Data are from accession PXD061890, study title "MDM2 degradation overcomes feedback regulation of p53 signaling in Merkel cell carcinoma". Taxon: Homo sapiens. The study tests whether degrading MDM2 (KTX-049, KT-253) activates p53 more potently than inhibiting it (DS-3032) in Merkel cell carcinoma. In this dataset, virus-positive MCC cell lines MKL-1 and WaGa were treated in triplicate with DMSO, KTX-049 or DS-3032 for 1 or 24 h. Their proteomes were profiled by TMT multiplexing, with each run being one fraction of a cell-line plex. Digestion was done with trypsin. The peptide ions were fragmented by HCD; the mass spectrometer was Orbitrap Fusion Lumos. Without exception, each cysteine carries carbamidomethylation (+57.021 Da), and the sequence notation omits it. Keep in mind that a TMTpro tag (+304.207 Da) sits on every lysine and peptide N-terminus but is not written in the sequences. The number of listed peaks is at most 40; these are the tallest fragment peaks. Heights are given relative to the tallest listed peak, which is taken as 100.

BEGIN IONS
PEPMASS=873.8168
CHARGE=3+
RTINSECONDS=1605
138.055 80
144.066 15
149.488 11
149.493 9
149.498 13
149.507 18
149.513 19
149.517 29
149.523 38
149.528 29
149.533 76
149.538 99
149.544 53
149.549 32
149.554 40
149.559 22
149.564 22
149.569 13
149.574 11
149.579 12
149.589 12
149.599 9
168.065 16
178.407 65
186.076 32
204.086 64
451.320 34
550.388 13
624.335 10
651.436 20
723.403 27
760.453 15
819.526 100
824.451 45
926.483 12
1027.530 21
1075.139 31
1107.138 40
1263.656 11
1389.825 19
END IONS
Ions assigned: 451.32 (y1); 550.39 (y2); 651.44 (y3); 819.53 (y5); 1389.83 (y11); 624.34 (b3); 723.40 (b4); 824.45 (b5); 760.45 (b5-CH4SO); 1263.66 (b10-H2O); 138.06 (HexNAc fragment); 144.07 (HexNAc fragment); 168.07 (HexNAc-2H2O); 186.08 (HexNAc-H2O); 204.09 (HexNAc); 1107.14 (Y0 2+)
Best hit: TM[+15.9949]AVTPGTTTLPATVK plus O-linked sugar of composition HexNAc2 (+406.159 Da), site not determined
Probability correct: 90%